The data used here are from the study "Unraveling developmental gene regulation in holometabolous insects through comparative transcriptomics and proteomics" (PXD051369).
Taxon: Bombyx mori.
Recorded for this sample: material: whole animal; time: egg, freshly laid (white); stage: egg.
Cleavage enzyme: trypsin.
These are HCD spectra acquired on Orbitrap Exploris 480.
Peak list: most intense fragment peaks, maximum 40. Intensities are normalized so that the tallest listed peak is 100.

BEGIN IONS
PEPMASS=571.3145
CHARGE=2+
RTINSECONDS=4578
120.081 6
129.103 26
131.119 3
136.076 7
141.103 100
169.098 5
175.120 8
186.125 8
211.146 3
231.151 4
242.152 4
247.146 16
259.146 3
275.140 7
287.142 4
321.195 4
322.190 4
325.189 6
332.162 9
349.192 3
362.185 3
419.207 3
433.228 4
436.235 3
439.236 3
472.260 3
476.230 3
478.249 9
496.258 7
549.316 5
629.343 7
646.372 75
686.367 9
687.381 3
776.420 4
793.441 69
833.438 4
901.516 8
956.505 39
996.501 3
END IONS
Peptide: K[+57.0215]YFPLNFR (confidence 0.60); or [+57.0215]-KYFPLNFR (confidence 0.30)
Precursor neutral mass: 1140.614 Da
Assignments, taking the likeliest candidate: 175.120 (y1+); 322.190 (y2+); 436.235 (y3+); 549.316 (y4+); 646.372 (y5+); 793.441 (y6+); 956.505 (y7+); 349.192 (b2+); 496.258 (b3+); 419.207 (y3-NH3+); 629.343 (y5-NH3+); 776.420 (y6-NH3+); 332.162 (b2-NH3+); 478.249 (b3-H2O+); 321.195 (a2+); 211.146 (int(PL)); 325.189 (int(PLN)); 472.260 (int(FPLN)); 120.081 (imm(F)); 136.076 (imm(Y))